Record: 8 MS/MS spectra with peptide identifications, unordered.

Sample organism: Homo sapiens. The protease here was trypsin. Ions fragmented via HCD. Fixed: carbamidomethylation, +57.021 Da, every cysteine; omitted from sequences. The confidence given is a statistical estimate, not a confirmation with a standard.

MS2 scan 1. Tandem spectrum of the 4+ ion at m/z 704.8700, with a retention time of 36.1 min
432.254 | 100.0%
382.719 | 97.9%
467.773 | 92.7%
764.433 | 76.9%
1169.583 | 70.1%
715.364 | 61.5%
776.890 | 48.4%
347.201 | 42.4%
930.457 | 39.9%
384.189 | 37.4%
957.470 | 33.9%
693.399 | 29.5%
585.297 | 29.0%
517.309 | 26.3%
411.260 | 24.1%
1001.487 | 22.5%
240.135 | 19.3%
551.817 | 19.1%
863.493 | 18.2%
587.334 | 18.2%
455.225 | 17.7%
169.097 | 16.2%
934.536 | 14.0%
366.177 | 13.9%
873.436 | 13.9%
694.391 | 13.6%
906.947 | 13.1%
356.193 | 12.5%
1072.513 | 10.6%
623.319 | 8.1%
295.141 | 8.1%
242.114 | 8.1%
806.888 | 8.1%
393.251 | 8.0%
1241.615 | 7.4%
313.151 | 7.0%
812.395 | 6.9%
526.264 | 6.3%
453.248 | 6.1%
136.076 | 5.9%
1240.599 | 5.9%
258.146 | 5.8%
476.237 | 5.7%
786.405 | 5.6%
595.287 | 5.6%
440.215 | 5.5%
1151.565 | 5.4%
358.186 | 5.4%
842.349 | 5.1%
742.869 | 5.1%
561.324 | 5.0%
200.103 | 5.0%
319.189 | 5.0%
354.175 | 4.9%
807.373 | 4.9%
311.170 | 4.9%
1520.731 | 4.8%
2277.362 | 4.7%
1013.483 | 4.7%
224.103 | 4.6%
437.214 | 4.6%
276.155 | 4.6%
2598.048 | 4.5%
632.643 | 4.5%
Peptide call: (ac)-LASVPAGGAVAVSAAPGSAAPAAGSAPAAAEEK [fairly confident, 90%]
Matched intensity: 38% | Backbone bonds with an ion: 12 of 32 | Stretches of unproven order: L1-A14, P16-A19, P27-A29, A30-E31, E32-K33
Fragment assignments:
432.254 | 100.0% <n/a>
382.719 | 97.9% <n/a>
467.773 | 92.7% <n/a>
764.433 | 76.9% <n/a>
1169.583 | 70.1% <y13>
715.364 | 61.5% <y7>
776.890 | 48.4% <y18 2+>
347.201 | 42.4% <n/a>
930.457 | 39.9% <y10>
384.189 | 37.4% <int. PGSAA>
957.470 | 33.9% <n/a>
693.399 | 29.5% <n/a>
585.297 | 29.0% <y13 2+>
517.309 | 26.3% <n/a>
411.260 | 24.1% <n/a>
1001.487 | 22.5% <y11>
240.135 | 19.3% <int. AAP>
551.817 | 19.1% <n/a>
863.493 | 18.2% <n/a>
587.334 | 18.2% <n/a>
455.225 | 17.7% <int. PAAGSA>
169.097 | 16.2% <n/a>
934.536 | 14.0% <n/a>
366.177 | 13.9% <n/a>
873.436 | 13.9% <y9>
694.391 | 13.6% <n/a>
906.947 | 13.1% <n/a>
356.193 | 12.5% <n/a>
1072.513 | 10.6% <y12>
623.319 | 8.1% <n/a>
295.141 | 8.1% <n/a>
242.114 | 8.1% <int. PGS>
806.888 | 8.1% <n/a>
393.251 | 8.0% <n/a>
1241.615 | 7.4% <n/a>
313.151 | 7.0% <int. APGS>
812.395 | 6.9% <y19 2+>
526.264 | 6.3% <n/a>
453.248 | 6.1% <int. PAGGAV>
136.076 | 5.9% <n/a>
1240.599 | 5.9% <y14>
258.146 | 5.8% <y2-H2O>
476.237 | 5.7% <y4>
786.405 | 5.6% <y8>
595.287 | 5.6% <n/a>
440.215 | 5.5% <int. PAAAE>
1151.565 | 5.4% <y13-H2O>
358.186 | 5.4% <y7 2+>
842.349 | 5.1% <n/a>
742.869 | 5.1% <n/a>
561.324 | 5.0% <n/a>
200.103 | 5.0% <int. AAG>
319.189 | 5.0% <n/a>
354.175 | 4.9% <int. PAGGA>
807.373 | 4.9% <n/a>
311.170 | 4.9% <int. AAPA>
1520.731 | 4.8% <n/a>
2277.362 | 4.7% <n/a>
1013.483 | 4.7% <n/a>
224.103 | 4.6% <int. PGS-H2O>
437.214 | 4.6% <y9 2+>
276.155 | 4.6% <y2>
2598.048 | 4.5% <n/a>
632.643 | 4.5% <n/a>

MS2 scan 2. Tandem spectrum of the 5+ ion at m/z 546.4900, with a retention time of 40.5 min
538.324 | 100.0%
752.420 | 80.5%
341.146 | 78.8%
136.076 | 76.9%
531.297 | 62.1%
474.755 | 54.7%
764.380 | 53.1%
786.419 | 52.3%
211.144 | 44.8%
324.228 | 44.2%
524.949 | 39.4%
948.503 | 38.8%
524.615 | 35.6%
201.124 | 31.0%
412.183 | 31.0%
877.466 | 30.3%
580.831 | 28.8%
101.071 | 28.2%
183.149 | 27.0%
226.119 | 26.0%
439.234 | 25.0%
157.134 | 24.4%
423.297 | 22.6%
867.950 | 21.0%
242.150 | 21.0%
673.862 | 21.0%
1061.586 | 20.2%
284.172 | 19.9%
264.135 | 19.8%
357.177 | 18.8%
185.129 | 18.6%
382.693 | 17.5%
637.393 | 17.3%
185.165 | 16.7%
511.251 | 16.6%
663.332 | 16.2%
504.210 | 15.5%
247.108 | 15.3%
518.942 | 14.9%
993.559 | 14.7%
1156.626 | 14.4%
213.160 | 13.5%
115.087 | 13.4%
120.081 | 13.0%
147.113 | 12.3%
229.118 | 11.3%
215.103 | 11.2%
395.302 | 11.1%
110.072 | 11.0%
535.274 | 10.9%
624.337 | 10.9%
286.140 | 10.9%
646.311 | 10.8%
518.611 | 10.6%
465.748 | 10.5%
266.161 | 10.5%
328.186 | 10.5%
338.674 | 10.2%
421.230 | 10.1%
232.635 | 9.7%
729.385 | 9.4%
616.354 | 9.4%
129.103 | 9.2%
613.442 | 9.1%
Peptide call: PLLVDVDLQYPQDAVLALTQNHHK as its M+1 isotope [fairly confident, 90%]
Matched intensity: 93% | Backbone bonds with an ion: 20 of 23 | Stretches of unproven order: P1-L2, L8-Q9, P11-Q12
Fragment assignments:
538.324 | 100.0% <b5>
752.420 | 80.5% <b7>
341.146 | 78.8% <int. PQD>
136.076 | 76.9% <imm(Y)>
531.297 | 62.1% <y9 2+>
474.755 | 54.7% <y8 2+>
764.380 | 53.1% <y6>
786.419 | 52.3% <y14 2+>
211.144 | 44.8% <b2>
324.228 | 44.2% <b3>
524.949 | 39.4% <y14 3+ 13C>
948.503 | 38.8% <y8>
524.615 | 35.6% <y14 3+>
201.124 | 31.0% <int. DL-CO>
412.183 | 31.0% <int. PQDA>
877.466 | 30.3% <y7>
580.831 | 28.8% <y10 2+>
101.071 | 28.2% <imm(Q)>
183.149 | 27.0% <a2>
226.119 | 26.0% <int. PQ>
439.234 | 25.0% <y7 2+>
157.134 | 24.4% <int. LA-CO>
423.297 | 22.6% <b4>
867.950 | 21.0% <y15 2+>
242.150 | 21.0% <int. LQ>
673.862 | 21.0% <y12 2+>
1061.586 | 20.2% <y9>
284.172 | 19.9% <y2>
264.135 | 19.8% <n/a>
357.177 | 18.8% <int. DLQ>
185.129 | 18.6% <int. LA>
382.693 | 17.5% <y6 2+>
637.393 | 17.3% <b6>
185.165 | 16.7% <int. LV-CO>
511.251 | 16.6% <int. PQDAV>
663.332 | 16.2% <y5>
504.210 | 15.5% <int. YPQD>
247.108 | 15.3% <n/a>
518.942 | 14.9% <n/a>
993.559 | 14.7% <b9>
1156.626 | 14.4% <b10>
213.160 | 13.5% <int. LV>
115.087 | 13.4% <n/a>
120.081 | 13.0% <n/a>
147.113 | 12.3% <y1>
229.118 | 11.3% <int. DL>
215.103 | 11.2% <int. VD>
395.302 | 11.1% <a4>
110.072 | 11.0% <imm(H)>
535.274 | 10.9% <y4>
624.337 | 10.9% <int. PQDAVL>
286.140 | 10.9% <int. DAV>
646.311 | 10.8% <y5-NH3>
518.611 | 10.6% <n/a>
465.748 | 10.5% <y8-H2O 2+>
266.161 | 10.5% <y2-H2O>
328.186 | 10.5% <int. LVD>
338.674 | 10.2% <n/a>
421.230 | 10.1% <y3>
232.635 | 9.7% <n/a>
729.385 | 9.4% <y13-NH3 2+>
616.354 | 9.4% <y11 2+>
129.103 | 9.2% <y1-H2O>
613.442 | 9.1% <n/a>

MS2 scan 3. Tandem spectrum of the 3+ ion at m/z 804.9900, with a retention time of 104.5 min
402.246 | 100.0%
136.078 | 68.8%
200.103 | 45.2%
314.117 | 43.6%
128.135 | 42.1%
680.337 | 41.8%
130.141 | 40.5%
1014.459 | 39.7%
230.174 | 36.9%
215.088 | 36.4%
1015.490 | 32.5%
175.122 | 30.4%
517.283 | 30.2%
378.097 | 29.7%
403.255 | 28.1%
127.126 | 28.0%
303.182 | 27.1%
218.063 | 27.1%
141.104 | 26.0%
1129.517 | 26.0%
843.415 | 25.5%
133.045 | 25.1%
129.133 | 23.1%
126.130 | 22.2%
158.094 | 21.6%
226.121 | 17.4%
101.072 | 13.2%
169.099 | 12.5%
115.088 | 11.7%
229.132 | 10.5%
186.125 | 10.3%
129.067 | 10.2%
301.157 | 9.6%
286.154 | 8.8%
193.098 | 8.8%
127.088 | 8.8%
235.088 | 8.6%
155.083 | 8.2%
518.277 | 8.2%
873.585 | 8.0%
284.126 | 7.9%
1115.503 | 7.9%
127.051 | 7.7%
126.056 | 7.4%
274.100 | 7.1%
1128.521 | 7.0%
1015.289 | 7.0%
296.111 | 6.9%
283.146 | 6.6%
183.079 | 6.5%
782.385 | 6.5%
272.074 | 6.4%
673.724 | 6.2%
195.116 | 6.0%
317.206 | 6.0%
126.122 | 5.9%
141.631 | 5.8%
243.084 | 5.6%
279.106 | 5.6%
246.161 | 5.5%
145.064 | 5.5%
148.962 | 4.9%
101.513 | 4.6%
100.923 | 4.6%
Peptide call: (ac)-CVAQCGCYDKDGNYYDVGAR [fairly confident, 85%]; another sequence or form [doubtful, 15%]
Matched intensity: 43% | Backbone bonds with an ion: 9 of 19 | Stretches of unproven order: C1-K10, G12-N13
Fragment assignments:
402.246 | 100.0% <y4>
136.078 | 68.8% <imm(Y)>
200.103 | 45.2% <n/a>
314.117 | 43.6% <n/a>
128.135 | 42.1% <n/a>
680.337 | 41.8% <y6>
130.141 | 40.5% <n/a>
1014.459 | 39.7% <y9>
230.174 | 36.9% <n/a>
215.088 | 36.4% <n/a>
1015.490 | 32.5% <n/a>
175.122 | 30.4% <y1>
517.283 | 30.2% <y5>
378.097 | 29.7% <int. CGC>
403.255 | 28.1% <n/a>
127.126 | 28.0% <n/a>
303.182 | 27.1% <y3>
218.063 | 27.1% <n/a>
141.104 | 26.0% <n/a>
1129.517 | 26.0% <y10>
843.415 | 25.5% <y7>
133.045 | 25.1% <imm(C(cam))>
129.133 | 23.1% <n/a>
126.130 | 22.2% <n/a>
158.094 | 21.6% <y1-NH3>
226.121 | 17.4% <n/a>
101.072 | 13.2% <imm(Q)>
169.099 | 12.5% <n/a>
115.088 | 11.7% <n/a>
229.132 | 10.5% <y2-NH3>
186.125 | 10.3% <n/a>
129.067 | 10.2% <n/a>
301.157 | 9.6% <int. KDG>
286.154 | 8.8% <y3-NH3>
193.098 | 8.8% <n/a>
127.088 | 8.8% <n/a>
235.088 | 8.6% <n/a>
155.083 | 8.2% <n/a>
518.277 | 8.2% <n/a>
873.585 | 8.0% <n/a>
284.126 | 7.9% <n/a>
1115.503 | 7.9% <n/a>
127.051 | 7.7% <n/a>
126.056 | 7.4% <n/a>
274.100 | 7.1% <n/a>
1128.521 | 7.0% <n/a>
1015.289 | 7.0% <n/a>
296.111 | 6.9% <n/a>
283.146 | 6.6% <n/a>
183.079 | 6.5% <n/a>
782.385 | 6.5% <n/a>
272.074 | 6.4% <n/a>
673.724 | 6.2% <n/a>
195.116 | 6.0% <n/a>
317.206 | 6.0% <n/a>
126.122 | 5.9% <n/a>
141.631 | 5.8% <n/a>
243.084 | 5.6% <n/a>
279.106 | 5.6% <n/a>
246.161 | 5.5% <y2>
145.064 | 5.5% <n/a>
148.962 | 4.9% <n/a>
101.513 | 4.6% <n/a>
100.923 | 4.6% <n/a>

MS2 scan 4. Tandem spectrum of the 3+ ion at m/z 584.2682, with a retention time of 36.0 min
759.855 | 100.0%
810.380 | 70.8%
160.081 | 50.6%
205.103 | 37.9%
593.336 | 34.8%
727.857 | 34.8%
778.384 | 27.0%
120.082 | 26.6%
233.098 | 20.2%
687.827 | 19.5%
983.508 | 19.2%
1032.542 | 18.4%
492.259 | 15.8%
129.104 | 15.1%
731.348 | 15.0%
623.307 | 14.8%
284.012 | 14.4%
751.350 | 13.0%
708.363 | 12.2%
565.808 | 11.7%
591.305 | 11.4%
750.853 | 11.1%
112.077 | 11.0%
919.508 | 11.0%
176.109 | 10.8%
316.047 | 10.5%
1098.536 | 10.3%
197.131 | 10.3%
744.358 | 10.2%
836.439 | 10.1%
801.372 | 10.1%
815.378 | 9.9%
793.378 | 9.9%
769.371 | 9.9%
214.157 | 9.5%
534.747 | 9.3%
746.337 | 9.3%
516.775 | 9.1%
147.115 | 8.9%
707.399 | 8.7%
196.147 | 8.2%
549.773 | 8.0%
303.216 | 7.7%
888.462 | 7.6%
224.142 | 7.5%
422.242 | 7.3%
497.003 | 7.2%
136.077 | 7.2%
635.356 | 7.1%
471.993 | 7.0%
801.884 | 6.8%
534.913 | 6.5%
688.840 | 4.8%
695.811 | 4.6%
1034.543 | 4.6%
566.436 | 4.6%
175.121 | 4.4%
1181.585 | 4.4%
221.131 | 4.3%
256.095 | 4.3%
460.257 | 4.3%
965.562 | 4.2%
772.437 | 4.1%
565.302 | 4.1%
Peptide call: MTGSEFDFEEM(ox)KRK [confident, 99%]
Matched intensity: 59% | Backbone bonds with an ion: 11 of 13 | Stretches of unproven order: E10-K12
Fragment assignments:
759.855 | 100.0% <y12 2+>
810.380 | 70.8% <y13 2+>
160.081 | 50.6% <n/a>
205.103 | 37.9% <a2>
593.336 | 34.8% <n/a>
727.857 | 34.8% <y12-CH4SO 2+>
778.384 | 27.0% <y13-CH4SO 2+>
120.082 | 26.6% <imm(F)>
233.098 | 20.2% <b2>
687.827 | 19.5% <y10 2+>
983.508 | 19.2% <y7>
1032.542 | 18.4% <n/a>
492.259 | 15.8% <y7 2+>
129.104 | 15.1% <y1-H2O>
731.348 | 15.0% <y11 2+>
623.307 | 14.8% <y9 2+>
284.012 | 14.4% <n/a>
751.350 | 13.0% <y12-NH3 2+>
708.363 | 12.2% <n/a>
565.808 | 11.7% <n/a>
591.305 | 11.4% <y9-CH4SO 2+>
750.853 | 11.1% <y12-H2O 2+>
112.077 | 11.0% <n/a>
919.508 | 11.0% <y7-CH4SO>
176.109 | 10.8% <n/a>
316.047 | 10.5% <n/a>
1098.536 | 10.3% <y8>
197.131 | 10.3% <n/a>
744.358 | 10.2% <n/a>
836.439 | 10.1% <y6>
801.372 | 10.1% <y13-H2O 2+>
815.378 | 9.9% <n/a>
793.378 | 9.9% <n/a>
769.371 | 9.9% <n/a>
214.157 | 9.5% <n/a>
534.747 | 9.3% <n/a>
746.337 | 9.3% <n/a>
516.775 | 9.1% <n/a>
147.115 | 8.9% <y1>
707.399 | 8.7% <y5>
196.147 | 8.2% <n/a>
549.773 | 8.0% <y8 2+>
303.216 | 7.7% <y2>
888.462 | 7.6% <n/a>
224.142 | 7.5% <n/a>
422.242 | 7.3% <n/a>
497.003 | 7.2% <n/a>
136.077 | 7.2% <n/a>
635.356 | 7.1% <n/a>
471.993 | 7.0% <n/a>
801.884 | 6.8% <n/a>
534.913 | 6.5% <n/a>
688.840 | 4.8% <n/a>
695.811 | 4.6% <n/a>
1034.543 | 4.6% <y8-CH4SO>
566.436 | 4.6% <n/a>
175.121 | 4.4% <n/a>
1181.585 | 4.4% <n/a>
221.131 | 4.3% <n/a>
256.095 | 4.3% <n/a>
460.257 | 4.3% <y7-CH4SO 2+>
965.562 | 4.2% <n/a>
772.437 | 4.1% <y6-CH4SO>
565.302 | 4.1% <n/a>

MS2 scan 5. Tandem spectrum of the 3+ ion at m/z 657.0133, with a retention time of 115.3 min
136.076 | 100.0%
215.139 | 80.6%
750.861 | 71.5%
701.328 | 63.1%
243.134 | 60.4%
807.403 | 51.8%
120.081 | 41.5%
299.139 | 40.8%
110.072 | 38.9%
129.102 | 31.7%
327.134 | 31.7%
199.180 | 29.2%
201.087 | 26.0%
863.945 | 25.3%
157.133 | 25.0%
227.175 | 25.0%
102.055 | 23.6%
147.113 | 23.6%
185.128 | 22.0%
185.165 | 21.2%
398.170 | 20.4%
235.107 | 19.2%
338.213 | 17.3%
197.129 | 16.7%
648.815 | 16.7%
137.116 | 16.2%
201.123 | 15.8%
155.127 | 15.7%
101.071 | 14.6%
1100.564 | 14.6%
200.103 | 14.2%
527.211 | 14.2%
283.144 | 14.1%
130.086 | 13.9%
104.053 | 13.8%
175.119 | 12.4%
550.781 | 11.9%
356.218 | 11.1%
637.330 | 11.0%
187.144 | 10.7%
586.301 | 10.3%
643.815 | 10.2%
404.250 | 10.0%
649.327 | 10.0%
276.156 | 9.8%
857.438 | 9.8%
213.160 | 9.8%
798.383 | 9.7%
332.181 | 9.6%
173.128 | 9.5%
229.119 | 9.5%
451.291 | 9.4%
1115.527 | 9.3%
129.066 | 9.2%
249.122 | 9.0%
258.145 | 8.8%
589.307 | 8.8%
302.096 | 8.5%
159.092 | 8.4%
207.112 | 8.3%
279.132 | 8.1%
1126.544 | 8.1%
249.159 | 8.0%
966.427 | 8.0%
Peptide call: EIILVDDASTEEHLKEK [confident, 99%]
Matched intensity: 50% | Backbone bonds with an ion: 10 of 16 | Stretches of unproven order: E1-I2, S9-L14
Fragment assignments:
136.076 | 100.0% <n/a>
215.139 | 80.6% <a2>
750.861 | 71.5% <y13 2+>
701.328 | 63.1% <y12 2+>
243.134 | 60.4% <b2>
807.403 | 51.8% <y14 2+>
120.081 | 41.5% <n/a>
299.139 | 40.8% <n/a>
110.072 | 38.9% <imm(H)>
129.102 | 31.7% <y1-H2O>
327.134 | 31.7% <n/a>
199.180 | 29.2% <int. II-CO>
201.087 | 26.0% <n/a>
863.945 | 25.3% <y15 2+>
157.133 | 25.0% <n/a>
227.175 | 25.0% <int. II>
102.055 | 23.6% <a1>
147.113 | 23.6% <y1>
185.128 | 22.0% <n/a>
185.165 | 21.2% <int. LV-CO>
398.170 | 20.4% <n/a>
235.107 | 19.2% <n/a>
338.213 | 17.3% <n/a>
197.129 | 16.7% <n/a>
648.815 | 16.7% <n/a>
137.116 | 16.2% <n/a>
201.123 | 15.8% <n/a>
155.127 | 15.7% <n/a>
101.071 | 14.6% <n/a>
1100.564 | 14.6% <y9>
200.103 | 14.2% <n/a>
527.211 | 14.2% <n/a>
283.144 | 14.1% <n/a>
130.086 | 13.9% <y1-NH3>
104.053 | 13.8% <n/a>
175.119 | 12.4% <n/a>
550.781 | 11.9% <y9 2+>
356.218 | 11.1% <b3>
637.330 | 11.0% <n/a>
187.144 | 10.7% <n/a>
586.301 | 10.3% <y10 2+>
643.815 | 10.2% <y11 2+>
404.250 | 10.0% <y3>
649.327 | 10.0% <n/a>
276.156 | 9.8% <y2>
857.438 | 9.8% <n/a>
213.160 | 9.8% <int. LV>
798.383 | 9.7% <n/a>
332.181 | 9.6% <n/a>
173.128 | 9.5% <n/a>
229.119 | 9.5% <n/a>
451.291 | 9.4% <b4-H2O>
1115.527 | 9.3% <n/a>
129.066 | 9.2% <n/a>
249.122 | 9.0% <n/a>
258.145 | 8.8% <y2-H2O>
589.307 | 8.8% <n/a>
302.096 | 8.5% <int. DDA>
159.092 | 8.4% <n/a>
207.112 | 8.3% <n/a>
279.132 | 8.1% <n/a>
1126.544 | 8.1% <n/a>
249.159 | 8.0% <n/a>
966.427 | 8.0% <n/a>

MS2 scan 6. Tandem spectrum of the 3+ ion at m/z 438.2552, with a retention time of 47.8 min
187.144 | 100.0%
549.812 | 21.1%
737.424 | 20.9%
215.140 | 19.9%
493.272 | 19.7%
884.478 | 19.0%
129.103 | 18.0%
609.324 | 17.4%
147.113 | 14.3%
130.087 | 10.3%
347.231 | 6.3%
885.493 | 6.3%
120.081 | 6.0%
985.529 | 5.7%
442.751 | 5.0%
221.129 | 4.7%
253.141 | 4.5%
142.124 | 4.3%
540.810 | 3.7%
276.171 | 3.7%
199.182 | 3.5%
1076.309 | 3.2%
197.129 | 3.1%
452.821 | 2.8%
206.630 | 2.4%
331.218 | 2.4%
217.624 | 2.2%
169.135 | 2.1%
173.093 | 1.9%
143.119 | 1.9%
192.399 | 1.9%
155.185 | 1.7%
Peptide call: TLLTFKFDTVK [confident, 99%]
Matched intensity: 87% | Backbone bonds with an ion: 7 of 10 | Stretches of unproven order: T1-L2, F7-D8, T9-V10
Fragment assignments:
187.144 | 100.0% <a2>
549.812 | 21.1% <y9 2+>
737.424 | 20.9% <y6>
215.140 | 19.9% <b2>
493.272 | 19.7% <y8 2+>
884.478 | 19.0% <y7>
129.103 | 18.0% <y1-H2O>
609.324 | 17.4% <y5>
147.113 | 14.3% <y1>
130.087 | 10.3% <y1-NH3>
347.231 | 6.3% <y3>
885.493 | 6.3% <n/a>
120.081 | 6.0% <imm(F)>
985.529 | 5.7% <y8>
442.751 | 5.0% <y7 2+>
221.129 | 4.7% <n/a>
253.141 | 4.5% <n/a>
142.124 | 4.3% <n/a>
540.810 | 3.7% <y9-H2O 2+>
276.171 | 3.7% <int. FK>
199.182 | 3.5% <n/a>
1076.309 | 3.2% <n/a>
197.129 | 3.1% <b2-H2O>
452.821 | 2.8% <n/a>
206.630 | 2.4% <n/a>
331.218 | 2.4% <n/a>
217.624 | 2.2% <n/a>
169.135 | 2.1% <n/a>
173.093 | 1.9% <n/a>
143.119 | 1.9% <n/a>
192.399 | 1.9% <n/a>
155.185 | 1.7% <n/a>

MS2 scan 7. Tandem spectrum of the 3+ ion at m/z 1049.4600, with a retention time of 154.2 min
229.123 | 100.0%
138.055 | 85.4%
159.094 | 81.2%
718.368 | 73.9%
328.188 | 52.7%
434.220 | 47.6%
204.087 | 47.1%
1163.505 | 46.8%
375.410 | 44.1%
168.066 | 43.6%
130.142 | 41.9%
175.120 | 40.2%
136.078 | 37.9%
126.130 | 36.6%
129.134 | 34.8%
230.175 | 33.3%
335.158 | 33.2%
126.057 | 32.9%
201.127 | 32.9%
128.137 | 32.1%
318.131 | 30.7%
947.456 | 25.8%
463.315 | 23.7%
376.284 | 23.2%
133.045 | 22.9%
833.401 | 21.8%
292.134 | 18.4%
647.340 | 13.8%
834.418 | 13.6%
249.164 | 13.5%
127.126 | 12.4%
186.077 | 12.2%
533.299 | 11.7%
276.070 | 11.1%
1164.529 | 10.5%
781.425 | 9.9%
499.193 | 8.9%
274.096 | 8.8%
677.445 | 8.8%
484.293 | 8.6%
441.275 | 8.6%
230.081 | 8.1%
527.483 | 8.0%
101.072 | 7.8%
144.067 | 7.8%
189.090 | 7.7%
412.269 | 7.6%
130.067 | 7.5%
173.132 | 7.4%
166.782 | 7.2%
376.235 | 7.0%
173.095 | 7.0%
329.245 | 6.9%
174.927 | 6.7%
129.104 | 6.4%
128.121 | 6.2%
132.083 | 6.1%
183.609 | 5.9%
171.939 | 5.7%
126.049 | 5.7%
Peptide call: VEVLYQGSWGTVCDDSWDTNDANVVCR as its M+1 isotope [fairly confident, 85%]; another sequence or form [doubtful, 15%]
Matched intensity: 48% | Backbone bonds with an ion: 12 of 26 | Stretches of unproven order: V1-E2, Y5-W17, D18-T19
Fragment assignments:
229.123 | 100.0% <b2>
138.055 | 85.4% <n/a>
159.094 | 81.2% <imm(W)>
718.368 | 73.9% <y6>
328.188 | 52.7% <b3>
434.220 | 47.6% <y3>
204.087 | 47.1% <n/a>
1163.505 | 46.8% <y10>
375.410 | 44.1% <n/a>
168.066 | 43.6% <n/a>
130.142 | 41.9% <n/a>
175.120 | 40.2% <y1>
136.078 | 37.9% <imm(Y)>
126.130 | 36.6% <n/a>
129.134 | 34.8% <n/a>
230.175 | 33.3% <n/a>
335.158 | 33.2% <y2>
126.057 | 32.9% <n/a>
201.127 | 32.9% <a2>
128.137 | 32.1% <n/a>
318.131 | 30.7% <y2-NH3>
947.456 | 25.8% <y8>
463.315 | 23.7% <n/a>
376.284 | 23.2% <n/a>
133.045 | 22.9% <imm(C(cam))>
833.401 | 21.8% <y7>
292.134 | 18.4% <n/a>
647.340 | 13.8% <y5>
834.418 | 13.6% <n/a>
249.164 | 13.5% <n/a>
127.126 | 12.4% <n/a>
186.077 | 12.2% <n/a>
533.299 | 11.7% <y4>
276.070 | 11.1% <n/a>
1164.529 | 10.5% <n/a>
781.425 | 9.9% <n/a>
499.193 | 8.9% <n/a>
274.096 | 8.8% <n/a>
677.445 | 8.8% <n/a>
484.293 | 8.6% <n/a>
441.275 | 8.6% <b4>
230.081 | 8.1% <n/a>
527.483 | 8.0% <n/a>
101.072 | 7.8% <imm(Q)>
144.067 | 7.8% <n/a>
189.090 | 7.7% <n/a>
412.269 | 7.6% <n/a>
130.067 | 7.5% <n/a>
173.132 | 7.4% <n/a>
166.782 | 7.2% <n/a>
376.235 | 7.0% <n/a>
173.095 | 7.0% <n/a>
329.245 | 6.9% <n/a>
174.927 | 6.7% <n/a>
129.104 | 6.4% <n/a>
128.121 | 6.2% <n/a>
132.083 | 6.1% <n/a>
183.609 | 5.9% <n/a>
171.939 | 5.7% <n/a>
126.049 | 5.7% <n/a>

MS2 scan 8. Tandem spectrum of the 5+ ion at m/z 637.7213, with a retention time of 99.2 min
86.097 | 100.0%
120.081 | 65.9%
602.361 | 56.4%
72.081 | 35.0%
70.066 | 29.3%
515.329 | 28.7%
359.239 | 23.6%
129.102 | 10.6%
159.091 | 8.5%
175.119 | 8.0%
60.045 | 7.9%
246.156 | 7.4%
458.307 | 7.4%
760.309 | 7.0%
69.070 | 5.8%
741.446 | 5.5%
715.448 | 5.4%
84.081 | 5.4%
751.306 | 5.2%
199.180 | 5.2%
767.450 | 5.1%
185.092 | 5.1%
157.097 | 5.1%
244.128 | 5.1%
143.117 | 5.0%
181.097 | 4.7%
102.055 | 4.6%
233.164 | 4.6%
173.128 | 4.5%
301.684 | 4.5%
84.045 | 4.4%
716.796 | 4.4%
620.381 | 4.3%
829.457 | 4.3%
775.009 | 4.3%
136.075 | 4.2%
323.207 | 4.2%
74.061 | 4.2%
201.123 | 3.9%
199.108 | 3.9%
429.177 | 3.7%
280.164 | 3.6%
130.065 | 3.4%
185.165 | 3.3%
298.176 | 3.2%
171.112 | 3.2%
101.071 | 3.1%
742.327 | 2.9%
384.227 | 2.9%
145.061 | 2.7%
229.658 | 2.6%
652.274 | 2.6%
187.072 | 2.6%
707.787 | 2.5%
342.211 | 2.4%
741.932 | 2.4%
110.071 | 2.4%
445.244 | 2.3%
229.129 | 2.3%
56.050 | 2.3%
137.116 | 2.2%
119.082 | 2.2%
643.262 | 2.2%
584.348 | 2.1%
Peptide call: EEKDKDDQEWESPSPPKPTVFISGVIAR [fairly confident, 90%]
Matched intensity: 87% | Backbone bonds with an ion: 11 of 27 | Stretches of unproven order: E1-W10, P13-S14, P15-F21
Fragment assignments:
86.097 | 100.0% <imm(L/I)>
120.081 | 65.9% <imm(F)>
602.361 | 56.4% <y6>
72.081 | 35.0% <imm(V)>
70.066 | 29.3% <imm(P)>
515.329 | 28.7% <y5>
359.239 | 23.6% <y3>
129.102 | 10.6% <int. GV-CO>
159.091 | 8.5% <imm(W)>
175.119 | 8.0% <y1>
60.045 | 7.9% <imm(S)>
246.156 | 7.4% <y2>
458.307 | 7.4% <y4>
760.309 | 7.0% <b12 2+>
69.070 | 5.8% <n/a>
741.446 | 5.5% <y14 2+>
715.448 | 5.4% <y7>
84.081 | 5.4% <imm(K-NH3)>
751.306 | 5.2% <b12-H2O 2+>
199.180 | 5.2% <n/a>
767.450 | 5.1% <n/a>
185.092 | 5.1% <b3-H2O 2+>
157.097 | 5.1% <int. GV>
244.128 | 5.1% <int. KD>
143.117 | 5.0% <n/a>
181.097 | 4.7% <int. PT-H2O>
102.055 | 4.6% <a1>
233.164 | 4.6% <n/a>
173.128 | 4.5% <int. TV-CO>
301.684 | 4.5% <y6 2+>
84.045 | 4.4% <imm(E-H2O)>
716.796 | 4.4% <b11 2+>
620.381 | 4.3% <n/a>
829.457 | 4.3% <n/a>
775.009 | 4.3% <n/a>
136.075 | 4.2% <n/a>
323.207 | 4.2% <int. PPK>
74.061 | 4.2% <imm(T)>
201.123 | 3.9% <int. TV>
199.108 | 3.9% <int. PT>
429.177 | 3.7% <n/a>
280.164 | 3.6% <int. PTV-H2O>
130.065 | 3.4% <n/a>
185.165 | 3.3% <n/a>
298.176 | 3.2% <int. PTV>
171.112 | 3.2% <int. PT-CO>
101.071 | 3.1% <imm(Q)>
742.327 | 2.9% <n/a>
384.227 | 2.9% <n/a>
145.061 | 2.7% <int. SG>
229.658 | 2.6% <y4 2+>
652.274 | 2.6% <b10 2+>
187.072 | 2.6% <n/a>
707.787 | 2.5% <b11-H2O 2+>
342.211 | 2.4% <y3-NH3>
741.932 | 2.4% <n/a>
110.071 | 2.4% <n/a>
445.244 | 2.3% <int. PTVF>
229.129 | 2.3% <y2-NH3>
56.050 | 2.3% <n/a>
137.116 | 2.2% <n/a>
119.082 | 2.2% <n/a>
643.262 | 2.2% <n/a>
584.348 | 2.1% <y6-H2O>